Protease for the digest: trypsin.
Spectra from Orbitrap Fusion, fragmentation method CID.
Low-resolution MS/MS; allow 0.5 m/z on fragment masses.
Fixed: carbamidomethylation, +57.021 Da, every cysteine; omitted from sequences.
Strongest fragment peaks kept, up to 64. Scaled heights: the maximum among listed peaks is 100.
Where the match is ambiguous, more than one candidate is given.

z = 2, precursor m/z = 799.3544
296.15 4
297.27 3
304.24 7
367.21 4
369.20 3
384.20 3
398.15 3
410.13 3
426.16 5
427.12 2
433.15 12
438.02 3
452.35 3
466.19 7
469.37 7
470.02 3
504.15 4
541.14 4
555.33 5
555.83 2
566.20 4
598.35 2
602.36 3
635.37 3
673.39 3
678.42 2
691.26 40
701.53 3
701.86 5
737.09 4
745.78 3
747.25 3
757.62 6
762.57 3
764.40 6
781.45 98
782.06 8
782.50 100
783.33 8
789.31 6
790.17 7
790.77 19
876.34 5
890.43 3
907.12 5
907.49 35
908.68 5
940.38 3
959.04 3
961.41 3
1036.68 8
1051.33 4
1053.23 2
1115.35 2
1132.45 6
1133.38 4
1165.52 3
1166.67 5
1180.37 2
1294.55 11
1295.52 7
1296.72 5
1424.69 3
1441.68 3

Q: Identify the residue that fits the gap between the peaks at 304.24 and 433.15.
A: They sit 128.91 apart, and that matches glutamate (E) (residue mass 129.04).

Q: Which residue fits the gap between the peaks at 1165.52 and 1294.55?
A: Gap of 129.03 observed, consistent with residue mass 129.04 for glutamate (E).

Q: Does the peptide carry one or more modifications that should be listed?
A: Yes. Mods: cyclisation to pyroglutamate on the N-terminus.

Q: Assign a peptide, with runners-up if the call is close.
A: [Gln->pyro-Glu]-QPTRPQTDEEEER (99%)

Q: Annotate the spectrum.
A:
mz,ion
691.26,y5 or b6
907.49,y7 or b8
433.15,y3
1294.55,b11
1036.68,b9
466.19,b4
304.24,y2
1295.52,b11+i
789.31,y6-17
764.40,a7
1132.45,y9
1133.38,y9+i
1165.52,b10
1115.35,y9-17

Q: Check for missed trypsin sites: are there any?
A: Zero missed sites.